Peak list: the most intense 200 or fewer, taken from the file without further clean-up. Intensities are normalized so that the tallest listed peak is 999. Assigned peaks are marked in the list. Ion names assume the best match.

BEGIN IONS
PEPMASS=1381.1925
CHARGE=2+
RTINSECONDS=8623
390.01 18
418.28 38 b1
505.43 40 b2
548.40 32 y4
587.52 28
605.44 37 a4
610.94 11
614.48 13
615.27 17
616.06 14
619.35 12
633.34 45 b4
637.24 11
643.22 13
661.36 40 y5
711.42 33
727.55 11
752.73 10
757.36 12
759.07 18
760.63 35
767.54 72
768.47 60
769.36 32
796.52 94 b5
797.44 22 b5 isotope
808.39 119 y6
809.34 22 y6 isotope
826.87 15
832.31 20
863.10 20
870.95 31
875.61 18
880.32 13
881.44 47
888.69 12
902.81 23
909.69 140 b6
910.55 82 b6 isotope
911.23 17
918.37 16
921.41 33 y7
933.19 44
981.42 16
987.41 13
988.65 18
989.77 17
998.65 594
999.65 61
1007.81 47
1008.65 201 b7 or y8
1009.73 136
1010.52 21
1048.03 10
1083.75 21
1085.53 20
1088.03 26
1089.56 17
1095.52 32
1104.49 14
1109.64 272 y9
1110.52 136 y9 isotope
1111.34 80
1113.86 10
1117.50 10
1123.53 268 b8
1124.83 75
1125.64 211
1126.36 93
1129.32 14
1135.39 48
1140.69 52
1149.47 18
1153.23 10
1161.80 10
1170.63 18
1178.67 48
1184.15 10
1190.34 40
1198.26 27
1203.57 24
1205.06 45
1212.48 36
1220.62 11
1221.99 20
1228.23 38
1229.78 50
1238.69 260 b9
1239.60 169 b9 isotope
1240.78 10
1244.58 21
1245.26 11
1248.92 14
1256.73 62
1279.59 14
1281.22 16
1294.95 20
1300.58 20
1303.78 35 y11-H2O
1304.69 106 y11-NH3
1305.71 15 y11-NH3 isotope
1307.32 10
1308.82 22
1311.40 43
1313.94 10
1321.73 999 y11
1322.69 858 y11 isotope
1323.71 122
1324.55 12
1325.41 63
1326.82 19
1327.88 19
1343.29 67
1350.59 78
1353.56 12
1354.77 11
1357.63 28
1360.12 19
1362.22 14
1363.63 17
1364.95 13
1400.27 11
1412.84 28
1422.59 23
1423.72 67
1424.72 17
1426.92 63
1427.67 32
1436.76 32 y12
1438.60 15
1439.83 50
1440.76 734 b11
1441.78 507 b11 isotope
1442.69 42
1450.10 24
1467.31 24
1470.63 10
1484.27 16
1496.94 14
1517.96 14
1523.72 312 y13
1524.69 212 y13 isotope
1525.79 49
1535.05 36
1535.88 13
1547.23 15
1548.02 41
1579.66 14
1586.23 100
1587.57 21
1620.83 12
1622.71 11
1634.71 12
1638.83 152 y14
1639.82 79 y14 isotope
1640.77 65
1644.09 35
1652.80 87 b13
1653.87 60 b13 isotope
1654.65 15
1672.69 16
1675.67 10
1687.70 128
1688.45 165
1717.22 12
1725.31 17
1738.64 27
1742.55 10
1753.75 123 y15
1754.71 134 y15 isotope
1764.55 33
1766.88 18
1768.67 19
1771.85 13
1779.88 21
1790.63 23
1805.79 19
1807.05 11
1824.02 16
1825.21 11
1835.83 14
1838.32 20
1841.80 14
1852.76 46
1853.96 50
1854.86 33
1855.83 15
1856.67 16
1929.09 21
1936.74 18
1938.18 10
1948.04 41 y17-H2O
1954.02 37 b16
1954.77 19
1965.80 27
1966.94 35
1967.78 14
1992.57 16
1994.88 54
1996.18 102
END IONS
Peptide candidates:
* [TMTpro]-LSGAYLVDDSDPDTSLFINVC[Carbamidomethyl]R (0.99)
Formula: C114[13C]7H190N28[15N]2O41S | Calculated monoisotopic mass: 2760.3601 Da | Mass error: +3.7 ppm | Cleavages seen: 15 of 21 | Protein match: Cation-independent mannose-6-phosphate receptor (IGF2R, P11717) | Protein positions: 192-213 | Order taken from the database: G3-A4, P12-D13, T14-S15, N19-R22

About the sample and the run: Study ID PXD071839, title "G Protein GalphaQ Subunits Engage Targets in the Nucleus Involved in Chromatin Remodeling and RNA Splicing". The sample under study is from Homo sapiens. Enzymatic digestion was performed using trypsin. These are CID spectra acquired on Orbitrap Fusion. Fragment masses are of low resolution, good to about 0.5 m/z.